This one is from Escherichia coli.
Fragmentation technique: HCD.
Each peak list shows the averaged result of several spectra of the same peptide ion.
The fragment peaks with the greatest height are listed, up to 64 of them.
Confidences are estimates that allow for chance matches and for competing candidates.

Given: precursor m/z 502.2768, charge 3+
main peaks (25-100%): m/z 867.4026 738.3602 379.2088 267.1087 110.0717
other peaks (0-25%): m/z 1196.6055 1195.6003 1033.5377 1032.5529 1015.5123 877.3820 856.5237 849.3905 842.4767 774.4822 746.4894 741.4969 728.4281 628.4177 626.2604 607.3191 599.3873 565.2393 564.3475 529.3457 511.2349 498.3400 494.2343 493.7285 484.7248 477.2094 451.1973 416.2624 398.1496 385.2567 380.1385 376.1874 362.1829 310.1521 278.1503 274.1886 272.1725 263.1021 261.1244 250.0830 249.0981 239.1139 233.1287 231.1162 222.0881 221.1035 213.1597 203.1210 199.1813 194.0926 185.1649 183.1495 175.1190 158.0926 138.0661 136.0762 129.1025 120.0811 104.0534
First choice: VIPYW[Trp->Kynurenin]NETILPR
How sure: highly likely
Modified residues: oxidation to kynurenine on W5
Formula: C71H109N17O19
Matched intensity: 14%
Source protein: 2,3-bisphosphoglycerate-dependent phosphoglycerate mutase (gpmA, P62707)
Position in protein: 161-172
Protein's organism: Escherichia coli
Residues whose order the peaks leave open: V1-I2
Marked peaks:
136.0762: imm. Y
158.0926: y1-NH3
175.1190: y1
185.1649: a2
213.1597: b2
272.1725: y2
385.2567: y3
498.3400: y4
599.3873: y5
728.4281: y6
842.4767: y7
1015.5123: y8-NH3
1032.5529: y8
1195.6003: y9
1196.6055: y9 13C